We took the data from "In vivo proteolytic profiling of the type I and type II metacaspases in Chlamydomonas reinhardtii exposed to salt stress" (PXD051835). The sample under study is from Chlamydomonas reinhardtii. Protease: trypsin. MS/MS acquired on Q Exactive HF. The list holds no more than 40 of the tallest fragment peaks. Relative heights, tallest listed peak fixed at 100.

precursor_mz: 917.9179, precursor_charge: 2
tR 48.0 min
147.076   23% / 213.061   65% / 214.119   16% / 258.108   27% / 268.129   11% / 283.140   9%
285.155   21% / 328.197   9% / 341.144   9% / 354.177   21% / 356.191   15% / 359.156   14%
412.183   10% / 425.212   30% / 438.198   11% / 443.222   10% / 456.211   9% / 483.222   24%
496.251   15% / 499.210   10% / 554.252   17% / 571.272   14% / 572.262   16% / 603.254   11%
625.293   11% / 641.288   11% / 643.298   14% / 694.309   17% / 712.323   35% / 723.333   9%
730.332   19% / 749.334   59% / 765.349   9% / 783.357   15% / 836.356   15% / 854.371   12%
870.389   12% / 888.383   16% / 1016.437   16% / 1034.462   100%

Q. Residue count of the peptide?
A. A total of 20 residues.

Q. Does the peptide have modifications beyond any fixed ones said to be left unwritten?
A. No, there is none to report.

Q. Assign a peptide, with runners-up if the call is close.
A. AAAAASEASAPTSPTSSTEQ, secure, 99%

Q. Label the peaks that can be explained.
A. y10 at 1034.462, y7 at 749.334, b9-H2O at 712.323, b6-H2O at 425.212, y2-H2O at 258.108, y1 at 147.076, b4 at 285.155, b9 at 730.332, b7-H2O at 554.252, y10-H2O at 1016.437, b3 at 214.119, b7 at 572.262, y8 at 836.356, b5 at 356.191, b10-H2O at 783.357, y3-H2O at 359.156, b8 at 643.298, PTSPTS internal at 571.272, b8-H2O at 625.293, b6 at 443.222, a5 at 328.197

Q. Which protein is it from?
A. Uncharacterized protein (CHLRE_03g167400v5, A0A2K3DWT8), residues 298 to 317.

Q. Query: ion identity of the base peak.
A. That peak, m/z 1034.462, is y10: the last 10 residues (PTSPTSSTEQ), charge 1+.